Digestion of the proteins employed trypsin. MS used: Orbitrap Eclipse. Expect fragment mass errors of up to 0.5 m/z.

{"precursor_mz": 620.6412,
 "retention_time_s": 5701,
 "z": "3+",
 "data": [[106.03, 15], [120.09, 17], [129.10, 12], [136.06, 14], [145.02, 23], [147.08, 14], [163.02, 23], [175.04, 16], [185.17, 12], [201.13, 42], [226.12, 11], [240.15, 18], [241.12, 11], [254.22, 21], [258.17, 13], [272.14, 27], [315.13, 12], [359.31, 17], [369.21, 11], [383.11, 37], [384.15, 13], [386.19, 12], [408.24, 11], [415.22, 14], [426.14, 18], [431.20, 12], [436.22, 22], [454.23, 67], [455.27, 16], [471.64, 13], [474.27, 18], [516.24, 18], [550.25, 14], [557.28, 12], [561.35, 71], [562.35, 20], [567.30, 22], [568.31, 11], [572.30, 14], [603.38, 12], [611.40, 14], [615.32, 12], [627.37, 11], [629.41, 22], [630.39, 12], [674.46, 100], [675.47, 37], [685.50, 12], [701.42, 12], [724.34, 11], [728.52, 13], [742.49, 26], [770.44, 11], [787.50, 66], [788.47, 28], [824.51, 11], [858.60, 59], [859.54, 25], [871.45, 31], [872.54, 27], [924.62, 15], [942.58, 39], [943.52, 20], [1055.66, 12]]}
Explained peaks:
- y1, 106.03
- y2, 163.02
- b5, 516.24
- b6, 629.41
- b7, 742.49
- b8, 871.45
- b9, 942.58
- b10, 1055.66
- b13²⁺, 685.50
- y5-NH3, 474.27
- b6-H2O, 611.40
- b6 13C, 630.39
- b9 13C, 943.52
Peptide call: TPM(ox)GLLLEALGQEQEAGS
Chance of being right: 90%
PTMs: oxidation on M3; Monoisotopic mass: 1858.8982 Da; Mass error: +1.9 ppm; Matched intensity: 19%; Bond coverage: 9 of 17; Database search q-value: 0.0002